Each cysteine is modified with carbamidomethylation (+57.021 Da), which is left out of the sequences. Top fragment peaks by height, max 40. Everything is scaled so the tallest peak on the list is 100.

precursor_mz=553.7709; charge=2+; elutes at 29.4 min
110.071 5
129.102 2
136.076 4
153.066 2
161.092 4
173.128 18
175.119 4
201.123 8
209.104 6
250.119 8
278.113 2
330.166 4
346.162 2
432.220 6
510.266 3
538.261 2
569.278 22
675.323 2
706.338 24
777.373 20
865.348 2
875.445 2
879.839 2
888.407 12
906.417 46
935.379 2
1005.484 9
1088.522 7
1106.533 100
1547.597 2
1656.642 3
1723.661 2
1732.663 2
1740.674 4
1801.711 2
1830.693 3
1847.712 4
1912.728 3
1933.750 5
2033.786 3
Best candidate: TVEAHHQER 99%
Formula: C45H71N17O16
Monoisotopic mass: 1105.5265 Da
Precursor error: +0.7 ppm
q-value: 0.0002
Peptide ends: one end was not made by the enzyme
Assignments: 1106.533 -> parent; 906.417 -> y7; 706.338 -> y5; 569.278 -> y4; 777.373 -> y6; 173.128 -> a2; 888.407 -> y7-H2O; 1005.484 -> y8; 201.123 -> b2; 432.220 -> y3; 209.104 -> internal AH; 110.071 -> imm. H; 330.166 -> b3; 175.119 -> y1; 510.266 -> a5; 675.323 -> b6; 538.261 -> b5; 346.162 -> internal AHH

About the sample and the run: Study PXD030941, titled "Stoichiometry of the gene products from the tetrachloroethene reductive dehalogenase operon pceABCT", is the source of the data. Proteins were cut into peptides with trypsin. Source instrument: Orbitrap Exploris 480.